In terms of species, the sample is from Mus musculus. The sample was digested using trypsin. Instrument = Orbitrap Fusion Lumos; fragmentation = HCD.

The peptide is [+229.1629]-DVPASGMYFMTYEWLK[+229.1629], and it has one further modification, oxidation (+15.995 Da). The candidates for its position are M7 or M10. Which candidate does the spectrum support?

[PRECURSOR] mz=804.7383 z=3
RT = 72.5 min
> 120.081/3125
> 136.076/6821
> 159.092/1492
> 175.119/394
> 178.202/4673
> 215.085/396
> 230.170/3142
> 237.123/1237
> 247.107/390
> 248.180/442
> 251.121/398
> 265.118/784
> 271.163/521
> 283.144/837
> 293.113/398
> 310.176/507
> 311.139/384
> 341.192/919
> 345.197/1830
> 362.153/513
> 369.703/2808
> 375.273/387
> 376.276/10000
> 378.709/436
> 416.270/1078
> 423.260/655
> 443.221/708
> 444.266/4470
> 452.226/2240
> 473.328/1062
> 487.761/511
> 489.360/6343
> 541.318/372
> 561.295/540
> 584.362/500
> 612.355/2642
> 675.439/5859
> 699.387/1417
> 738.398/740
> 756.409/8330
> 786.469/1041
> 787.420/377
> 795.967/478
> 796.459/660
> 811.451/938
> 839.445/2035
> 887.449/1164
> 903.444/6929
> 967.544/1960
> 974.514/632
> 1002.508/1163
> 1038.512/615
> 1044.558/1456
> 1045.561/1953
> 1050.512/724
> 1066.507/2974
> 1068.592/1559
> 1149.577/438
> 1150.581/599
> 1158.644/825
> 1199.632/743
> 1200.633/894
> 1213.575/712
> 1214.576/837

b7 at 903.444, b8 at 1066.507 and y7 at 1199.632 can be explained by M7 but not by M10. Result: site M7, [+229.1629]-DVPASGM[+15.9949]YFMTYEWLK[+229.1629].

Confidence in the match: 99%
Fragment ions: 120.081 = immonium F, 136.076 = immonium Y, 159.092 = immonium W, 230.170 = whole tag, 237.123 = TY-CO internal, 247.107 = TY-H2O internal, 265.118 = TY internal, 283.144 = YF-CO internal, 293.113 = YE internal, 311.139 = YF internal, 345.197 = b1, 376.276 = y1, 416.270 = a2, 444.266 = b2, 489.360 = y2, 541.318 = b3, 584.362 = a4, 612.355 = b4, 675.439 = y3, 699.387 = b5, 738.398 = b6-H2O, 756.409 = b6, 786.469 = y4-H2O, 839.445 = b7-CH4SO, 903.444 = b7, 967.544 = y5, 1002.508 = b8-CH4SO, 1038.512 = a8, 1066.507 = b8, 1068.592 = y6, 1149.577 = b9-CH4SO, 1150.581 = b9-CH4SO M+1, 1199.632 = y7, 1200.633 = y7 M+1, 1213.575 = b9, 1214.576 = b9 M+1